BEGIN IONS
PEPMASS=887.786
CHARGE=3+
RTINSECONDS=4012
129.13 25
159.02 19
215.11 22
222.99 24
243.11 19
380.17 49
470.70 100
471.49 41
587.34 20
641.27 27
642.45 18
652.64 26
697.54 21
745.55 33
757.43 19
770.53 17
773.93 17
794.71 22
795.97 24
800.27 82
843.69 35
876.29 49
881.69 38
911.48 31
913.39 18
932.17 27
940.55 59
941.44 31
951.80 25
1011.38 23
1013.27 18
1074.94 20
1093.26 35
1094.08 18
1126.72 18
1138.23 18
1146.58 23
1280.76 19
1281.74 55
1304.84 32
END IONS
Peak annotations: 843.69 (y(7)), 940.55 (y(8)), 470.70 (y(8)(2+)), 1280.76 (y(23)(2+)), 159.02 (b(2)), 652.64 (b(12)(2+)), 745.55 (b(14)(2+)), 881.69 (precursor-18(3+)), 941.44 (y(8)+i)
Best candidate: TGTNFTLRELGLGEMTPPHGTLYR (90%)
Mods: none | Elemental formula: C117H185N33O36S | Calculated mass: 2660.3381 Da | Matched intensity: 30% | Bond coverage: 6 of 23 | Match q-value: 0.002 | Source protein: Teneurin-4 (Tenm4, Q3UHK6) | Position in protein: 74-97 | Protein's organism: Mus musculus | Residues the ladder does not order: T3-L12, G13-E14, M15-T16, P18-R24

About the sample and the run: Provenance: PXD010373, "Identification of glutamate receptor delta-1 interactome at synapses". Sample species: Mus musculus. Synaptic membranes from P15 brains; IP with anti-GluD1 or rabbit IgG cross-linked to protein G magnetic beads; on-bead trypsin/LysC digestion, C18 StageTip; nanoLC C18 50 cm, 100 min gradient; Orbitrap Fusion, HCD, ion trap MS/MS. Sample details: strain: Swiss; material: brain synaptic membrane fraction; time: postnatal day 15; extract: immunoprecipitation, on-bead tryptic digest. The digest was prepared with trypsin. Spectra were acquired by HCD fragmentation; the instrument was Orbitrap Fusion Lumos. Fragment tolerance: 0.5 m/z.